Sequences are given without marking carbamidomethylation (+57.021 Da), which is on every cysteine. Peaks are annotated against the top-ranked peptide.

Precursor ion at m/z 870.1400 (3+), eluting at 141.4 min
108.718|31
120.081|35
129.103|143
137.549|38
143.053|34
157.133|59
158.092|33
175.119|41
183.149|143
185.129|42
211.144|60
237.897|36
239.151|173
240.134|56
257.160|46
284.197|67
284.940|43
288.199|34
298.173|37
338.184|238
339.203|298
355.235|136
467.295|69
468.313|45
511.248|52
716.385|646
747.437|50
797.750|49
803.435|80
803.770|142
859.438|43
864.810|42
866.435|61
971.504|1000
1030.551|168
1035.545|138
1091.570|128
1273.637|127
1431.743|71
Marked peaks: y1-NH3 = 158.092, y1 = 175.119, PI-CO internal = 183.149, PI internal = 211.144, QK internal = 257.160, b3 = 298.173, y2 = 338.184, PIQ internal = 339.203, ILQ internal = 355.235, PIQK internal = 467.295, PQGLD internal = 511.248, y11 2+ = 716.385, b7-NH3 = 747.437, y20 3+ = 803.435, y20 3+ iso1 = 803.770, y16 2+ = 971.504, y17 2+ = 1035.545, y11 = 1431.743
ID: ISPIQKPQGLDPVEILQEREYR (90%)
Mods: none
Molecular formula: C116H190N32O36
Calculated mass: 2607.4021 Da
Share of listed intensity explained: 69%
Taxon: Homo sapiens
Measured neutral mass: 2607.398 Da
Order taken from the database: I1-S2, I4-Q5, P7-D11, P12-E20

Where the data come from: The biological material was derived from Homo sapiens. Recorded for this sample: material: peripheral blood mononuclear cells; treatment: inflammatory stimulation plus dexamethasone; extract: nuclear proteins; method: Q Exactive LC-MS/MS. The enzyme used for digestion was trypsin. Which fragmentation method? HCD.